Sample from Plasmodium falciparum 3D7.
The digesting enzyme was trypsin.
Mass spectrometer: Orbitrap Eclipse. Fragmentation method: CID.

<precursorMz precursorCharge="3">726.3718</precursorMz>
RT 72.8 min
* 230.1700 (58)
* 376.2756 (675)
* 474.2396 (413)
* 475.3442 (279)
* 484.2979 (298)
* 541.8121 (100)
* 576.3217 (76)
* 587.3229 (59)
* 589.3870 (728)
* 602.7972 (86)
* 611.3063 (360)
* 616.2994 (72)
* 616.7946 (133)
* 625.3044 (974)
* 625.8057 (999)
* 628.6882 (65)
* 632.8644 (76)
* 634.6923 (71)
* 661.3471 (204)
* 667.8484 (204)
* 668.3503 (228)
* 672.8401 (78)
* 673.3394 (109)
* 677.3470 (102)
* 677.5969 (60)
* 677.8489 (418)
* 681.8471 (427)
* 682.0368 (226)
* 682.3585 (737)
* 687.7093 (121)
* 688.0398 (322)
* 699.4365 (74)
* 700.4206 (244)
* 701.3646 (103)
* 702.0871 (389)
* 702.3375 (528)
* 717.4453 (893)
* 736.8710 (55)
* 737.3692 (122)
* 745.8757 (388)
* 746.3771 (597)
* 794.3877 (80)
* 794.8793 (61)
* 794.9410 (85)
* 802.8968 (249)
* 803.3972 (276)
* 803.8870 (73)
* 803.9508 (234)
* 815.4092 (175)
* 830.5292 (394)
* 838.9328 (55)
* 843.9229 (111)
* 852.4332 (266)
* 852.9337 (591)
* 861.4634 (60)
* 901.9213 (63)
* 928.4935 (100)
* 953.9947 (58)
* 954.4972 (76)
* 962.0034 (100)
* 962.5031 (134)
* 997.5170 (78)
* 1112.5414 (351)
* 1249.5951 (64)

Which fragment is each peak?
  376.28 y1
  475.34 y2
  589.39 y3
  717.45 y4
  830.53 y5
  484.30 y6++
  541.81 y7++
  625.30 y8++
  681.85 y9++
  852.43 y12++
  474.24 b2
  587.32 b3
  701.36 b4
  815.41 b5
  928.49 b6
  699.44 y4-H2O
  700.42 y4-NH3
  576.32 y8-H3PO4++
  616.30 y8-H2O++
  616.79 y8-NH3++
  632.86 y9-H3PO4++
  673.34 y9-NH3++
  843.92 y12-NH3++
  997.52 b7-H3PO4
  1112.54 b8-H3PO4
  745.88 b11-H3PO4++
  802.90 b12-H3PO4++
  230.17 tag ion
  625.81 y8++ M+1
  746.38 b11-H3PO4++ M+1
  803.40 b12-H3PO4++ M+1

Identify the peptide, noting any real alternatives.
(+229.16)-EDLNNIS(+79.97)DHLQNVK(+229.16), probability 99%